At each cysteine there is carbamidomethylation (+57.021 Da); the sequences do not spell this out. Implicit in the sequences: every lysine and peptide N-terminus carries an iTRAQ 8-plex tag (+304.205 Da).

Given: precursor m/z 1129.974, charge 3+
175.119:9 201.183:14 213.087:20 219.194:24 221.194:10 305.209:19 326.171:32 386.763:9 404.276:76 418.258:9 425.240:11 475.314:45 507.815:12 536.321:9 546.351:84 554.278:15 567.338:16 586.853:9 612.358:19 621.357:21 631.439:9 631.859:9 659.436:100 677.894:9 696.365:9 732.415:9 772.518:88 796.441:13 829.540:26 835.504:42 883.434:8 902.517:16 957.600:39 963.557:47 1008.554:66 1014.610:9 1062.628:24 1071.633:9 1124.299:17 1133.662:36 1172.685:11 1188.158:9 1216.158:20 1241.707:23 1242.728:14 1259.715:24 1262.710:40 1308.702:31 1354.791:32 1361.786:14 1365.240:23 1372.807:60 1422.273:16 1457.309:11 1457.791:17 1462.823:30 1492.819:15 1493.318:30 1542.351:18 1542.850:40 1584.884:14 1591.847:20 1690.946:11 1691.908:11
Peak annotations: 175.12 (y1); 835.50 (y5); 418.26 (y5^2); 963.56 (y6); 1062.63 (y7); 1133.66 (y8); 567.34 (y8^2); 1262.71 (y9); 631.86 (y9^2); 1361.79 (y10); 1462.82 (y11); 1591.85 (y12); 796.44 (y12^2); 1690.95 (y13); 902.52 (y14^2); 1008.55 (y16^2); 1216.16 (y21^2); 1308.70 (y23^2); 1365.24 (y24^2); 1457.31 (y26^2); 1492.82 (y27^2); 404.28 (b1); 475.31 (b2); 546.35 (b3); 659.44 (b4); 772.52 (b5); 829.54 (b6); 957.60 (b7); 1014.61 (b8); 1071.63 (b9); 1172.69 (b10); 1259.72 (b11); 1372.81 (b12); 1584.88 (b14); 1241.71 (b11-H2O); 1354.79 (b12-H2O); 631.44 (a4); 1124.30 (precursor-NH3^3); 213.09 (int(PD)); 326.17 (int(IPD)); 425.24 (int(PDIV)); 554.28 (int(PDIVE)); 305.21 (cleaved tag); 1493.32 (y27^2 M+1)
Best match: VAAIIGQGGTSIPDIVETVEAVQGGNKR
Confidence: firm, 99%
PTMs: only the fixed ones
Calculated mass: 3386.8983 Da
Explained intensity: 82%
Backbone bonds with an ion: 23 of 27
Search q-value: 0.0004
Protein match: Nodulation protein E (PTTT1_LOCUS35120, A0A8J9SRF5)
Neutral mass: 3386.900 Da
Stretches of unproven order: P13-D14, G24-K27

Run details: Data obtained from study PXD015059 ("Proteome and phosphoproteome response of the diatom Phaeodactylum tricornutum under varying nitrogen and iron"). The analysed material came from Phaeodactylum tricornutum. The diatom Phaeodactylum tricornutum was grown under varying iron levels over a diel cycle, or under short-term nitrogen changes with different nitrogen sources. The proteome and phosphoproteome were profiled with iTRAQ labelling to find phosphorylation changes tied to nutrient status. The sample: material: cells. The digesting enzyme was trypsin. The spectra were recorded on LTQ Orbitrap Velos.